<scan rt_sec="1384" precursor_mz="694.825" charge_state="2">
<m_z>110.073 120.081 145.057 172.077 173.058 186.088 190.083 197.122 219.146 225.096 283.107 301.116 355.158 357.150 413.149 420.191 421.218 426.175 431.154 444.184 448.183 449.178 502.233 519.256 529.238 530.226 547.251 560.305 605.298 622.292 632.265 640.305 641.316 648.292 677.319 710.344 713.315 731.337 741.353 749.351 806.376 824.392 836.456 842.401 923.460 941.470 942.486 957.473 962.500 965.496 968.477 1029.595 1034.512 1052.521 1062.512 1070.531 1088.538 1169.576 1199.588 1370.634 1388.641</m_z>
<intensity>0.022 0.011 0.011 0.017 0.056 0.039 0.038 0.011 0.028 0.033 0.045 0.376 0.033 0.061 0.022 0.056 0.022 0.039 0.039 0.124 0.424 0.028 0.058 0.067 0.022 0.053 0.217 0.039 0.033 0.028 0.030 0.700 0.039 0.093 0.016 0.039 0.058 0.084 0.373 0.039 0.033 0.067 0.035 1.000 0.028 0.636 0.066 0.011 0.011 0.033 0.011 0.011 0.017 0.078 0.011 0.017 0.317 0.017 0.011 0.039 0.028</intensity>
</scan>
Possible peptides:
1. DGQFVTTPVSHSGG	high
Modified residues: none
Chemical formula: C59H89N17O22
Theoretical neutral mass: 1387.6368 Da
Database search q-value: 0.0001
Order taken from the database: D1-G2, P8-V9, H11-G14
Peak labels: 357.150 is y4 | 444.184 is y5 | 640.305 is y7 | 741.353 is y8 | 842.401 is y9 | 941.470 is y10 | 1088.538 is y11 | 173.058 is b2 | 301.116 is b3 | 448.183 is b4 | 547.251 is b5 | 749.351 is b7 | 426.175 is y5-H2O | 622.292 is y7-H2O | 824.392 is y9-H2O | 923.460 is y10-H2O | 1070.531 is y11-H2O | 283.107 is b3-H2O | 431.154 is b4-NH3 | 529.238 is b5-H2O | 530.226 is b5-NH3 | 731.337 is b7-H2O | 420.191 is a4 | 519.256 is a5 | 1388.641 is parent | 186.088 is GQ internal | 421.218 is PVSH internal | 110.073 is imm. H | 120.081 is imm. F

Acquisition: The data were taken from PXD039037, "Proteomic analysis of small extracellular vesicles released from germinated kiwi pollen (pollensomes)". Sample species: Actinidia chinensis. The sample: material: extracellular vesicles from pollen; treatment: germinated pollen; medium: germination medium (10% sucrose, boric acid, calcium nitrate). Enzyme: trypsin. For these measurements the instrument was TripleTOF 6600.